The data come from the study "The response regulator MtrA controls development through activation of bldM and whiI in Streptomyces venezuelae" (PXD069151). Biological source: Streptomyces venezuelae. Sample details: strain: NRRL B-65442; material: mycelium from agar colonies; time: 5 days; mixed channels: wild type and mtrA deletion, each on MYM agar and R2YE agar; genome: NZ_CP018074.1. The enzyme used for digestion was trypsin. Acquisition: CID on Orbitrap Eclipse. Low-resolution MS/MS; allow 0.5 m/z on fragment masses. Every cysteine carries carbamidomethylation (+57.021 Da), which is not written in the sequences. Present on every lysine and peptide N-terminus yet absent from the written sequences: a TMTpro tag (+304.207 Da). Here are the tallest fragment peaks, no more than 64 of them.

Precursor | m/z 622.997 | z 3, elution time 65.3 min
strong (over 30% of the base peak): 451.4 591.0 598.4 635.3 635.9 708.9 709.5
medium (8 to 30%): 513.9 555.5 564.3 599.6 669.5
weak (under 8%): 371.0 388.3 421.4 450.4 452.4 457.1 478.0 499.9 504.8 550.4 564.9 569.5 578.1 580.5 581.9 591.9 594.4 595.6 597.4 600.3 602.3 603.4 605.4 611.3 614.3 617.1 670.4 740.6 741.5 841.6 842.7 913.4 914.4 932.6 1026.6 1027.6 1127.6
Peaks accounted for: b9-H2O^2 591.0; y2 598.4; y1 451.4; b10^2 635.3; b11^2 708.9; y2 13C 599.6; y3 669.5; b8^2 564.3; b8-H2O^2 555.5; b7^2 513.9; y1 13C 452.4; y4 740.6; y5^2 421.4; y3 13C 670.4; b7 1026.6; y5 841.6; b6 913.4; b7 13C 1027.6; y5 13C 842.7; y4 13C 741.5; b3 594.4; b6 13C 914.4
Suggested sequence: SSDGDM[Oxidation]ITAAFK
Estimated confidence: very strong, 99%
Modifications: oxidation on M6
Monoisotopic mass: 1865.9690 Da
Bond coverage: 7 of 11
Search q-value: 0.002
Neutral mass: 1865.969 Da
Termini: one end was not made by the enzyme